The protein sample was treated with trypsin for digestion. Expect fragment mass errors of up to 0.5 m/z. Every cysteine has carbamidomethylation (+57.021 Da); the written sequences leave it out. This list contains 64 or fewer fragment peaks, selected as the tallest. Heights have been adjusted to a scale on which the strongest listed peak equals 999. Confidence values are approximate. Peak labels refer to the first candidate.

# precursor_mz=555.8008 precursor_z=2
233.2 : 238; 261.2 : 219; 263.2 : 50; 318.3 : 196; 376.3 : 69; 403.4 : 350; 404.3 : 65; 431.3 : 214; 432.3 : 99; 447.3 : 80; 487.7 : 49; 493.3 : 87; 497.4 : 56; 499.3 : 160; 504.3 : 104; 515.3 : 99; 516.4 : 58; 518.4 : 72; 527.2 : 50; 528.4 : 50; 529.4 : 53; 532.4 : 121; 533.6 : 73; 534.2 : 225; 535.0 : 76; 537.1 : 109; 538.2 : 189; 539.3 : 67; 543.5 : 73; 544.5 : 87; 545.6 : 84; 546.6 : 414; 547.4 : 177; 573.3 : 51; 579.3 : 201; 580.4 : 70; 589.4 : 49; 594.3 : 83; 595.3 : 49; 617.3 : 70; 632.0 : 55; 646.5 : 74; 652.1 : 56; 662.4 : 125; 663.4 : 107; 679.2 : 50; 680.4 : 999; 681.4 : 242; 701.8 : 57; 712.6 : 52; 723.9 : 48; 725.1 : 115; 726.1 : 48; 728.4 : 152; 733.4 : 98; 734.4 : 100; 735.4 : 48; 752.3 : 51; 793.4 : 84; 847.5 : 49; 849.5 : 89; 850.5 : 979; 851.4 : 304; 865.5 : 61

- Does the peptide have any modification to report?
  None.

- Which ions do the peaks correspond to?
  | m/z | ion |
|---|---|
| 579.3 | y4 |
| 680.4 | y5 +T |
| 793.4 | y6 +I |
| 850.5 | y7 +G |
| 499.3 | y8^2 +F |
| 261.2 | b2 +LF |
| 318.3 | b3 +G |
| 431.3 | b4 +I |
| 532.4 | b5 +T |
| 233.2 | a2 |
| 403.4 | a4 |
| 546.6 | p-18^2 |
| 580.4 | y4 isotope |
| 681.4 | y5 isotope |
| 851.4 | y7 isotope |

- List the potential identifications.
  LFGITFQER
Chance of being right: 99%

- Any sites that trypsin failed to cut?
  Count: 0.

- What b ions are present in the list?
  b2, b3, b4 and b5.

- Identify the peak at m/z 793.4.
  The ion at m/z 793.4 is y6, corresponding to the last 6 residues (ITFQER), charge 1+.

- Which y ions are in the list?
  y4, y5, y6, y7 and y8.